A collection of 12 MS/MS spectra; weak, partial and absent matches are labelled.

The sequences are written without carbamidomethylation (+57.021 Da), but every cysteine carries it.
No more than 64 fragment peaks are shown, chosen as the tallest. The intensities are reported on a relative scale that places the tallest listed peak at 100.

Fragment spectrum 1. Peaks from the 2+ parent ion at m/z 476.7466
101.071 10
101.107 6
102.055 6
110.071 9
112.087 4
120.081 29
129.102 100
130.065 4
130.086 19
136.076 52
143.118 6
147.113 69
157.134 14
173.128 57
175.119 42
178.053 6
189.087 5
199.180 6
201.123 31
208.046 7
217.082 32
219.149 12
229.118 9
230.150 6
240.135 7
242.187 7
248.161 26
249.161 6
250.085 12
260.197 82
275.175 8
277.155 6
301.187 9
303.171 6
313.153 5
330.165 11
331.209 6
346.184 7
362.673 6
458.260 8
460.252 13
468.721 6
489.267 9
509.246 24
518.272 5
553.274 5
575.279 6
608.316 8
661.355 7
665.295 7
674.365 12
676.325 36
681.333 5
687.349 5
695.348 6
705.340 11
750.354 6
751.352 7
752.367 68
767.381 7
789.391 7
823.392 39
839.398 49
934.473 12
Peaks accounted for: a1 101.107, immonium E 102.055, immonium R-NH3 112.087, immonium F 120.081, y1 175.119, y3 331.209, y4 460.252, y5 575.279, y6 676.325, y7 823.392
Proposed peptides:
* KFTDEVGR isolated at M+1	0.90
Explained intensity: 17% | Neutral mass: 951.479 Da (M+1 peak) | Order not shown by the fragments: V6-G7

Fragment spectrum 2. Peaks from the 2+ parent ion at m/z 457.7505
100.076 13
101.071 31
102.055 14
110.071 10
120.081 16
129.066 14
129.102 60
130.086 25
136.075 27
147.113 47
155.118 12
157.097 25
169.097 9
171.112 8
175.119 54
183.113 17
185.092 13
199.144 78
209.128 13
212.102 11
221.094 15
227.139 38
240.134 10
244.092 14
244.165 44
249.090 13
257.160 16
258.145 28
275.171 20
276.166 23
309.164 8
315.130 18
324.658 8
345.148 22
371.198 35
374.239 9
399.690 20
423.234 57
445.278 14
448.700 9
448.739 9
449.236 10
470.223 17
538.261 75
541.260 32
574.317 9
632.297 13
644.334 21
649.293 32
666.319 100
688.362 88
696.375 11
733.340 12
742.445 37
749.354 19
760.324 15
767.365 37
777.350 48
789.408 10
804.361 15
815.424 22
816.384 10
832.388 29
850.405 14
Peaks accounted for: immonium Q 101.071, immonium E 102.055, y1-H2O 129.102, y1-NH3 130.086, y1 147.113, a2 199.144, b2-H2O 209.128, b2 227.139, y2-H2O 257.160, y2-NH3 258.145, y2 275.171, int. NEA 315.130, y3 374.239, y4 445.278, p-H2O(2+) 448.739, p-NH3(2+) 449.236, b4 470.223, b5 541.260, y5 574.317, y6 688.362, y7 789.408
Proposed peptides:
* (+26.02)-VTNEAVQK	0.85
* other	0.15
Explained intensity: 37% | Neutral mass: 913.486 Da | Order not shown by the fragments: none

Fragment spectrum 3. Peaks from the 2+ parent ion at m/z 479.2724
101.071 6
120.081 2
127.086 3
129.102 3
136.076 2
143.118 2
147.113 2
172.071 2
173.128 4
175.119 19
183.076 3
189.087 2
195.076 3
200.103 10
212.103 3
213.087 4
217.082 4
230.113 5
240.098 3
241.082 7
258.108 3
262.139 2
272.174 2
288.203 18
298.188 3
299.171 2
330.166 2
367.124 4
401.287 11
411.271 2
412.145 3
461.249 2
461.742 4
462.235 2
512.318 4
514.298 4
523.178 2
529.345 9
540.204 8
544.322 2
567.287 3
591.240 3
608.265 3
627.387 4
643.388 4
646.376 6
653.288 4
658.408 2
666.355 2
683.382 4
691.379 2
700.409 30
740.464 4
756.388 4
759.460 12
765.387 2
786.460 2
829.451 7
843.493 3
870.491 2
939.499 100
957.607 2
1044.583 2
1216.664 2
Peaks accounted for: y1 175.119, a2 189.087, b2 217.082, y2 272.174, b3 330.166, y4 514.298, y5 627.387, y6 740.464
Proposed peptides:
* SELLIEPR isolated at M+1	0.30
* SEILLEPR isolated at M+1	0.30
* EGAADILLR	0.05
* other	0.35
Neutral mass: 956.530 Da (M+1 peak)

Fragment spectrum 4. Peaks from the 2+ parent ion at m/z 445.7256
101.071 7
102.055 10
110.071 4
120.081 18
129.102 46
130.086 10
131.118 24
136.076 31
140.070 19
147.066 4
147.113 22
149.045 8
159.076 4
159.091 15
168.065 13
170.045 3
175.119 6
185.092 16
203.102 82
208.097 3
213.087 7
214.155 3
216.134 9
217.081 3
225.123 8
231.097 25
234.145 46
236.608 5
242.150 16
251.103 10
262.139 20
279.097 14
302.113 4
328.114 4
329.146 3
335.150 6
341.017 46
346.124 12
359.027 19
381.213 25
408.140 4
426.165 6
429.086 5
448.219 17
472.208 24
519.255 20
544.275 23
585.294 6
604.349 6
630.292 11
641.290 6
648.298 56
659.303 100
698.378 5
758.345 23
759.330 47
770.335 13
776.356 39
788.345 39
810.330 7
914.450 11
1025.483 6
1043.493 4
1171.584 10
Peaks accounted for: immonium Q 101.071, immonium E 102.055, y1-H2O 129.102, y1-NH3 130.086, y1 147.113, immonium W 159.091, a2 214.155, b2-NH3 225.123, b2 242.150, y2 262.139, int. QEA 329.146, y3 448.219, y4 519.255, y5-H2O 630.292, y5 648.298, y6-H2O 758.345, y6-NH3 759.330, y6 776.356
Proposed peptides:
* IQEAWDK isolated at M+1	0.99
Explained intensity: 33% | Neutral mass: 889.437 Da (M+1 peak) | Order not shown by the fragments: none

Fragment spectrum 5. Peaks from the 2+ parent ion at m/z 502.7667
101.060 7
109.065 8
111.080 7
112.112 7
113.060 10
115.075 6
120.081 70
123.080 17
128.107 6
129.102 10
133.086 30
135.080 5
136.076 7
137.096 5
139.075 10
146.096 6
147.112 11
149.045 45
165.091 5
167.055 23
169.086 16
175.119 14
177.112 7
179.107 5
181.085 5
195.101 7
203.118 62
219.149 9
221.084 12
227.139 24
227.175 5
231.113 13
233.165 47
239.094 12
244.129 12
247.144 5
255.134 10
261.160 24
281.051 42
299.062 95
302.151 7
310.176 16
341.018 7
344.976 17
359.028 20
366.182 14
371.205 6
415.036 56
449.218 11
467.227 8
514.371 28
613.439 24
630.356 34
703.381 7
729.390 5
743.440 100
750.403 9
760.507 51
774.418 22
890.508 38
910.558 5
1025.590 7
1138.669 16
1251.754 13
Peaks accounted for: immonium F 120.081, y1-H2O 129.102, immonium Y 136.076, y1 147.112, a2 203.118, b2 231.113, b3 302.151, y2 310.176, b4 449.218, y5 703.381, y6 774.418
Proposed peptides:
* (+26.02)-GFAFFVYK	0.50
* other	0.50
Neutral mass: 1003.519 Da

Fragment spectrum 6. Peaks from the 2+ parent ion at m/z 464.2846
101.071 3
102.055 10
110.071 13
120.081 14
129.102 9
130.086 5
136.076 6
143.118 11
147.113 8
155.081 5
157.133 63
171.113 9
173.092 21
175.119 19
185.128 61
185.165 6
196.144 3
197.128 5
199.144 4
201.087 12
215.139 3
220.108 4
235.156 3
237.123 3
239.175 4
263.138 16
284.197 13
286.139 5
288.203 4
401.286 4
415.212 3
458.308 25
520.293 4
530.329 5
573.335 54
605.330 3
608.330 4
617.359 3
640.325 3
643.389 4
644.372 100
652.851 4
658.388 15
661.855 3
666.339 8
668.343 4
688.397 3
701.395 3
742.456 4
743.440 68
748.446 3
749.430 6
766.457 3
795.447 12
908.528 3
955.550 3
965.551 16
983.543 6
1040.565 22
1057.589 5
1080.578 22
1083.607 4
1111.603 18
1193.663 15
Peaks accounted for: a1 143.118, y1 175.119, b2 284.197, int. GDL 286.139, y2 288.203, y3 401.286, y5 573.335, y6 644.372
Proposed peptides:
* K(+42.01)IAGDLLR	0.80
* (+42.01)-KIAGDLLR	0.10
* other	0.10
Neutral mass: 926.555 Da

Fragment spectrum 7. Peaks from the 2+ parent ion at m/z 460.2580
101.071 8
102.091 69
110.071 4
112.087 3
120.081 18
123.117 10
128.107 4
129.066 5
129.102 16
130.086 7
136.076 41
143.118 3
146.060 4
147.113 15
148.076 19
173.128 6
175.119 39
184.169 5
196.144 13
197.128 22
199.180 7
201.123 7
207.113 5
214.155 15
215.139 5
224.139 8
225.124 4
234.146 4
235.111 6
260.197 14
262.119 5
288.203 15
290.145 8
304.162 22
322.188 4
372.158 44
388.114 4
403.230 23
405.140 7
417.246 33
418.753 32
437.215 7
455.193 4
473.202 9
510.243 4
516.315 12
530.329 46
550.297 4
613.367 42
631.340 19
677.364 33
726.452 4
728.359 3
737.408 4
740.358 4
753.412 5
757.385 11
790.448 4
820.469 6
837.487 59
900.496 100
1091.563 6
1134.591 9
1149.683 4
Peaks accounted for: a1 101.071, immonium R-NH3 112.087, y1 175.119, a2 214.155, b2-H2O 224.139, b2-NH3 225.124, y2 304.162, b3-NH3 372.158, y3 417.246, y4 530.329, y5-CH4SO 613.367, y5 677.364, y6-CH4SO 726.452, y6 790.448
Proposed peptides:
* QLM(+15.99)LLER isolated at M+1	0.99
Explained intensity: 31% | Neutral mass: 918.501 Da (M+1 peak) | Order not shown by the fragments: none

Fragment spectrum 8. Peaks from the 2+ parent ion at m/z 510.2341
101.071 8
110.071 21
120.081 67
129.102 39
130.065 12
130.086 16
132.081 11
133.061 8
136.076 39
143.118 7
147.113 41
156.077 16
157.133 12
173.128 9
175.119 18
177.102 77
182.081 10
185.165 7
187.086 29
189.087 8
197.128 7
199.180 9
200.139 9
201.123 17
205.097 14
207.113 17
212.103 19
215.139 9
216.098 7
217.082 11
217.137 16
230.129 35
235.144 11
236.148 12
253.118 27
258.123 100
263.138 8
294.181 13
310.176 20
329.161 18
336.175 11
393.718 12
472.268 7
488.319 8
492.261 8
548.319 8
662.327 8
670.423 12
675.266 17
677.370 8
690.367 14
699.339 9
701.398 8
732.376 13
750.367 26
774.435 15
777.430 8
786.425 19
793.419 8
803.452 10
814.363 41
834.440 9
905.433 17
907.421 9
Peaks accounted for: immonium F 120.081, y1-H2O 129.102, y1-NH3 130.086, immonium Y 136.076, y1 147.113, a2 177.102, b2-H2O 187.086, b2 205.097, y2 310.176, y5 699.339, y6-CH4SO 750.367, y6 814.363
Proposed peptides:
* GFDM(+15.99)LEYK isolated at M+1	0.95
Explained intensity: 37% | Neutral mass: 1018.454 Da (M+1 peak) | Order not shown by the fragments: G1-F2, M4-E6

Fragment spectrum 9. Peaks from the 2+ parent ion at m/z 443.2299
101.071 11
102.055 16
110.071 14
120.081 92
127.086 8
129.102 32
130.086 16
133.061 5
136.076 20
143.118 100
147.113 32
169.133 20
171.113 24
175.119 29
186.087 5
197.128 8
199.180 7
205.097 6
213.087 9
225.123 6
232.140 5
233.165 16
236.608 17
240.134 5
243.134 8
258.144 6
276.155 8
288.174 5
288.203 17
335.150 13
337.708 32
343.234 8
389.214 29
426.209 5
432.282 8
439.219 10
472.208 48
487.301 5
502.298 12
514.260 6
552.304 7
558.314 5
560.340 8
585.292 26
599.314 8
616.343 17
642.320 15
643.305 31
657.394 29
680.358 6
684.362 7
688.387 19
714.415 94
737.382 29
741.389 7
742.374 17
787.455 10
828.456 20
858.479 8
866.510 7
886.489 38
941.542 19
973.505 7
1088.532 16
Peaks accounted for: immonium Q 101.071, immonium E 102.055, immonium F 120.081, y1-H2O 129.102, y1-NH3 130.086, immonium Y 136.076, y1 147.113, b2 205.097, y2-H2O 258.144, y2 276.155, y3 439.219, y4 552.304, y5 680.358, y6 737.382
Proposed peptides:
* FGQIYEK isolated at M+1	0.98
Explained intensity: 25% | Protein: Trihelix transcription factor ASIL2 isoform X1 (LOC107808728, A0A1S4BIQ8) | Neutral mass: 884.445 Da (M+1 peak) | Order not shown by the fragments: none

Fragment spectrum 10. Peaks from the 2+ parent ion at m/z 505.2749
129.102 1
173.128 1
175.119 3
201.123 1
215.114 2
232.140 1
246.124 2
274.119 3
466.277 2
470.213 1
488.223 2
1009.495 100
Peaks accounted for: a2 173.128, y1 175.119, b2 201.123, y4 466.277
Proposed peptides:
* SINDLPPPR isolated at M+1	0.50
* other	0.50
Neutral mass: 1008.535 Da (M+1 peak)

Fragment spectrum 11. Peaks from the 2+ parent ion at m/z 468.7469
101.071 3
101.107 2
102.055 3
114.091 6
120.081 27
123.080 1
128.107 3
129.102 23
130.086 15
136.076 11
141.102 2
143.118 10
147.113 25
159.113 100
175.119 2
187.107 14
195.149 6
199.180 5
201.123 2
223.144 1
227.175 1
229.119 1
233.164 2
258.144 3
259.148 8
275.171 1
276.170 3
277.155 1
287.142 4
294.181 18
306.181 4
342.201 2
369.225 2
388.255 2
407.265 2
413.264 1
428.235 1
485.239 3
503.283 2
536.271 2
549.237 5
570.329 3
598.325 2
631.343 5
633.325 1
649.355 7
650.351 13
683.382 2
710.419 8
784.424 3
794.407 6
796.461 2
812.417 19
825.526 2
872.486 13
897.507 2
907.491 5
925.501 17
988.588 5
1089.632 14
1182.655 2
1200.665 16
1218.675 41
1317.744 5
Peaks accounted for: immonium Q 101.071, immonium K 101.107, immonium F 120.081, y1-H2O 129.102, y1-NH3 130.086, y1 147.113, y2-NH3 258.144, a2 259.148, y2 275.171, b2 287.142, y3 388.255, y4 503.283, b4 549.237, y5-NH3 633.325, y5 650.351
Proposed peptides:
* (+42.01)-MLFDIQK	0.85
* other	0.15
Explained intensity: 25% | Neutral mass: 935.479 Da | Order not shown by the fragments: M1-L2

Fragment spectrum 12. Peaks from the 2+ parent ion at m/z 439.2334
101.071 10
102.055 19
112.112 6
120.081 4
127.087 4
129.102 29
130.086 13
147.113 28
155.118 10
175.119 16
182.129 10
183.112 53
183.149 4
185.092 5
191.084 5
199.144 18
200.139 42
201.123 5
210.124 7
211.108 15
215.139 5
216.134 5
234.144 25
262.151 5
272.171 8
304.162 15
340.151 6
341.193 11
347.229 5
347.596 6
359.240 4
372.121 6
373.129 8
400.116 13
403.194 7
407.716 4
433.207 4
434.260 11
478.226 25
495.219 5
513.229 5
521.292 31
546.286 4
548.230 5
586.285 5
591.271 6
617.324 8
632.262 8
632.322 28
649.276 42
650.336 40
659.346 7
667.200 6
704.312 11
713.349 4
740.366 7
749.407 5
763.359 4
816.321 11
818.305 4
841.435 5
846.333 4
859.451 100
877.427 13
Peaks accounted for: a1 101.071, immonium E 102.055, y1-H2O 129.102, y1-NH3 130.086, y1 147.113, a2 200.139, b2-H2O 210.124, b2-NH3 211.108, y2-H2O 216.134, y2 234.144, b3-NH3 340.151, y3 347.229, y4 434.260, b5-H2O 513.229, y5 521.292, y6-H2O 632.322, y6 650.336, b7-H2O 713.349, y7 749.407
Proposed peptides:
* QVESSLSK	0.99
Explained intensity: 39% | Neutral mass: 876.452 Da | Termini: one end was not made by the enzyme | Order not shown by the fragments: none

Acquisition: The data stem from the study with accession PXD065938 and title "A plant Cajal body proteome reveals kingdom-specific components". Material from Nicotiana benthamiana was analysed. The study isolates plant Cajal bodies from Nicotiana benthamiana leaves by fluorescence-activated nuclei and particle sorting of coilin-GFP-labelled particles and profiles them by label-free proteomics against nuclear input and negative-control samples. TurboID proximity labelling with Cajal body proteins as baits, against free TurboID, complements the isolated proteome. The deposited runs are search-engine peak list partitions, each pooling spectra from all samples of one experiment. Cleavage enzyme: trypsin. Note that fragments of known charge are reported as if singly charged.